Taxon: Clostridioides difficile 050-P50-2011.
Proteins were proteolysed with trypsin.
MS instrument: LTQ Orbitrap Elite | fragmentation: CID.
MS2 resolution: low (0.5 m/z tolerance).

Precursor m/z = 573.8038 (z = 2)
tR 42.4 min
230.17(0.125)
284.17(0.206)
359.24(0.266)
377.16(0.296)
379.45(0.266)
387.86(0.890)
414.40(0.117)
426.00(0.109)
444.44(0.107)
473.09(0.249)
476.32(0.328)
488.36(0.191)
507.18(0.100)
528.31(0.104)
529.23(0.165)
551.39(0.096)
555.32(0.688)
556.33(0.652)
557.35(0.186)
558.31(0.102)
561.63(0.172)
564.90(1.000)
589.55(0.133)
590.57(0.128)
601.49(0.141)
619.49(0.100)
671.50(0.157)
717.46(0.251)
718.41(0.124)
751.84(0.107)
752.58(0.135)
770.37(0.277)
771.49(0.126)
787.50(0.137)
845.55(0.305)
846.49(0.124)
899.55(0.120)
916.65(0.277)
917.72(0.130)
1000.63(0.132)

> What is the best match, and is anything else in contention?
DSVQQLVETK - confident

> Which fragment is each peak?
y2-H2O 230.17
b3-H2O 284.17
y3-H2O or y6^2 359.24
y3 377.16
y8^2 473.09
y4 476.32
parent-H2O^2 564.90
y5 589.55
b6 671.50
y6 717.46
y6 13C 718.41
b7-H2O 752.58
b7 770.37
b7 13C 771.49
y7 845.55
y7 13C 846.49
b8 899.55
b9 1000.63